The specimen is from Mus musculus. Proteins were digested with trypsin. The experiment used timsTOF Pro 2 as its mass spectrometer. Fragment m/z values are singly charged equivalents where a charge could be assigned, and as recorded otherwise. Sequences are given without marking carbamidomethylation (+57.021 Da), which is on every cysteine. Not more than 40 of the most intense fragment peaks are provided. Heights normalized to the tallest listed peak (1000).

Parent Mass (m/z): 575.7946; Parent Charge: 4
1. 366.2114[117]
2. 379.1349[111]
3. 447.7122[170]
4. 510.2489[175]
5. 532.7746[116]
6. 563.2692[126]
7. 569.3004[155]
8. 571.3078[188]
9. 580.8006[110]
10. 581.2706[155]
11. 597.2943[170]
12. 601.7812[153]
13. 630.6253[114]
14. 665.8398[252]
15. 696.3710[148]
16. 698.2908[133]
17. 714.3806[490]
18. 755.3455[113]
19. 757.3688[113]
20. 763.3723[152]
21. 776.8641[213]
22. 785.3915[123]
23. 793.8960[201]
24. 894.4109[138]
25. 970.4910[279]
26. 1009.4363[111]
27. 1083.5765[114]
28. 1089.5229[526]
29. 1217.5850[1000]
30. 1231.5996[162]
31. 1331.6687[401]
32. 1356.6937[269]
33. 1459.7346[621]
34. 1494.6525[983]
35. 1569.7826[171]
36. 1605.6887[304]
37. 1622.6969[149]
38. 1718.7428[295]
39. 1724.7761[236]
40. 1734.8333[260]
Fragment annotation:
b5-18	597.2943
y11^2	665.8398
b6-18	696.3710
b6	714.3806
y13-17^2	785.3915
y13^2	793.8960
b8	970.4910
b9	1083.5765
y9	1089.5229
y10	1217.5850
Peptide: ESRLEVQQLQADRDSLQER, 0.60